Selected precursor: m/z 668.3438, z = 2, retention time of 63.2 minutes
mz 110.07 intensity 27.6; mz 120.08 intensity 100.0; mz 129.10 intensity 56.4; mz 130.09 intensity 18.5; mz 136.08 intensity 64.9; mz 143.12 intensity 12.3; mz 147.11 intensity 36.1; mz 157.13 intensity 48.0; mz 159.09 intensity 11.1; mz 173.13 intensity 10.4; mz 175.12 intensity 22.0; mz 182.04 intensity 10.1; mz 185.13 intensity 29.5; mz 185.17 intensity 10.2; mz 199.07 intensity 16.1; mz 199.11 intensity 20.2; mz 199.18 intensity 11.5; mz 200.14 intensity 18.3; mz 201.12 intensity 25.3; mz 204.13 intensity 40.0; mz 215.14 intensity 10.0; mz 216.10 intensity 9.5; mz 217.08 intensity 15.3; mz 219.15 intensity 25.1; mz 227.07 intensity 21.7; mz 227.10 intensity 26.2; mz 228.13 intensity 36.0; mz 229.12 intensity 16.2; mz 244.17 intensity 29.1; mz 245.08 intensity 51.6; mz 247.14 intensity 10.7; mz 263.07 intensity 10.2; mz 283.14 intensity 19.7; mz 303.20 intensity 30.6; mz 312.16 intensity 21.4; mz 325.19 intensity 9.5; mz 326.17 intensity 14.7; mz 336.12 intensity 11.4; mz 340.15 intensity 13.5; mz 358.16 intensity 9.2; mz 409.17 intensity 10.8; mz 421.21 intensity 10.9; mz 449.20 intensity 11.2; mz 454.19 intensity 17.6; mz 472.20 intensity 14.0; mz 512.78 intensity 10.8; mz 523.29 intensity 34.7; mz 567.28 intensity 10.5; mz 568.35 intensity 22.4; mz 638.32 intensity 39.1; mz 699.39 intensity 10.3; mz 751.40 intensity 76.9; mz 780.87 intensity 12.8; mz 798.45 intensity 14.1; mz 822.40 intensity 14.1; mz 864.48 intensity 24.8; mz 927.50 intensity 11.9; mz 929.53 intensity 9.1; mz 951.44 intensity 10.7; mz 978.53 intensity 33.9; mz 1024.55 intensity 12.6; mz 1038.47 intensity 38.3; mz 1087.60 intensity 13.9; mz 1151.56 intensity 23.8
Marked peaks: 147.11: y1; 204.13: y2; 303.20: y3; 523.29: y5; 638.32: y6; 751.40: y7; 864.48: y8; 978.53: y9; 245.08: b2; 358.16: b3; 472.20: b4; 129.10: y1-H2O; 130.09: y1-NH3; 227.07: b2-H2O; 340.15: b3-H2O; 454.19: b4-H2O; 567.28: b5-H2O; 217.08: a2; 336.12: int(DGY); 449.20: int(LDGY); 136.08: imm Y
Match: EDINILDGYVGK
Estimated probability: 99%
Also possible: none in contention
Modifications: none | Elemental formula: C59H94N14O21 | Calculated monoisotopic mass: 1334.6718 Da | Precursor mass error: +0.9 ppm | Bond coverage: 9 of 11 | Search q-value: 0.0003 | Observed mass: 1334.673 Da | Residues the ladder does not order: E1-D2, G8-Y9

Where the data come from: Proteolytic enzyme: trypsin. For these measurements the instrument was Orbitrap Exploris 480 and fragmentation was done by HCD.